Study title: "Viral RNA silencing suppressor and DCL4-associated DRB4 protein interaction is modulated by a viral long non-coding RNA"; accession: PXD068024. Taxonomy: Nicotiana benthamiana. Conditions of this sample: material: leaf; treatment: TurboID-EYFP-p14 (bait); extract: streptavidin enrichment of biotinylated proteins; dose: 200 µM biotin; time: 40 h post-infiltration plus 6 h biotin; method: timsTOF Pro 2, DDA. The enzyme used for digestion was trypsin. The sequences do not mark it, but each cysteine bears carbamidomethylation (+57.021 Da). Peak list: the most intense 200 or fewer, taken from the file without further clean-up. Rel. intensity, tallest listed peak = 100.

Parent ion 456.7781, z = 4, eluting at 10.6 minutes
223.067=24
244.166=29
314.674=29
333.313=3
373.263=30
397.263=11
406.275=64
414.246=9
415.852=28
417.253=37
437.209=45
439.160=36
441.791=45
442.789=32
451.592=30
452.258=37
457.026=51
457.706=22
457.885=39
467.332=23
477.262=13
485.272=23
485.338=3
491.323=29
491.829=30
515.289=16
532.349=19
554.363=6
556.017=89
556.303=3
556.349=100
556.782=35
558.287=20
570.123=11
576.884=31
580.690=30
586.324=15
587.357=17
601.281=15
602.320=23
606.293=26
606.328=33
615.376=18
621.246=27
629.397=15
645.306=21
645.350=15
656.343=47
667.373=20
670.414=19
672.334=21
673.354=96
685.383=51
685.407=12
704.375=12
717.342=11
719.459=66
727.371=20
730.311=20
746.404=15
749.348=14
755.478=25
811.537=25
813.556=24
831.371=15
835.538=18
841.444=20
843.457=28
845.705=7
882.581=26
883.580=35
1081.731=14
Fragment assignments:
485.338	y4
811.537	y7 +PTK
406.275	y7^2+
882.581	y8 +A
441.791	y8^2+
491.323	y9^2+ +V
556.017	y16^3+
602.320	b6
673.354	b7 +A
843.457	b9 +AV
606.328	b13^2+
467.332	y4-H2O
397.263	y7-H2O^2+
532.349	y10-NH3^2+
727.371	b8-NH3
491.829	y9^2+ isotope
556.349	y16^3+ isotope
Candidate peptides:
1) SATKVDAAVVAPTKPLKK [highly likely]
Mods: none
Chemical formula: C82H146N22O24
Error: -2.6 ppm
Explained intensity: 34%
Cleavages seen: 8 of 17
Precursor neutral mass: 1823.083 Da
Order not fixed by the main ion series: S1-A2, T3-D6, A8-V9, P12-T13, P15-K18